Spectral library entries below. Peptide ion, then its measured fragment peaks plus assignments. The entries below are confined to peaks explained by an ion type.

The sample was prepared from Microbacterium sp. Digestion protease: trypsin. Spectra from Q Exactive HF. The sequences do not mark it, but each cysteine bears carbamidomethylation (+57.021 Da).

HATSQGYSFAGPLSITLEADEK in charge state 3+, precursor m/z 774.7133
183.149, int 6899 PL-CO internal;
201.123, int 4001 LS internal;
209.104, int 1567 b2+;
211.145, int 1682 PL internal;
215.140, int 1364 IT internal;
258.144, int 2432 y2-H2O+;
268.166, int 1443 GPL internal;
276.156, int 4121 y2+;
280.165, int 2402 PLS-H2O internal;
298.176, int 1418 PLS internal;
391.183, int 1824 y3+;
462.217, int 2283 y4+;
525.239, int 1415 b5+;
582.263, int 4463 b6+;
591.263, int 4692 y5+;
745.326, int 4316 b7+;
805.394, int 10000 y7+;
814.349, int 6113 b8-H2O+;
832.363, int 4041 b8+;
918.480, int 5234 y8+;
1005.512, int 9141 y9+;
1050.469, int 1587 b10+;
1107.493, int 9009 b11+;
1215.649, int 4434 y11+;
1272.661, int 5078 y12+
Certainty: very high, 99%

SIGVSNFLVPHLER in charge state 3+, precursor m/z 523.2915
120.081, int 682 imm F;
129.102, int 1517 GV-CO internal;
157.097, int 662 GV internal;
173.129, int 10000 a2+;
175.119, int 626 y1+;
201.124, int 1643 b2+;
202.083, int 1137 SN internal;
234.124, int 131 NF-CO internal;
235.119, int 379 PH internal;
258.145, int 729 b3+;
261.160, int 253 FL internal;
262.118, int 131 NF internal;
349.150, int 963 SNF internal;
375.204, int 237 NFL internal;
417.249, int 236 y3+;
462.234, int 329 SNFL internal;
477.249, int 131 PHLE internal;
554.302, int 128 y4+;
634.332, int 258 y5-NH3+;
651.357, int 5464 y5+;
750.424, int 1404 y6+;
863.510, int 1593 y7+;
1010.577, int 465 y8+;
1211.655, int 271 y10+
Certainty: very high, 99%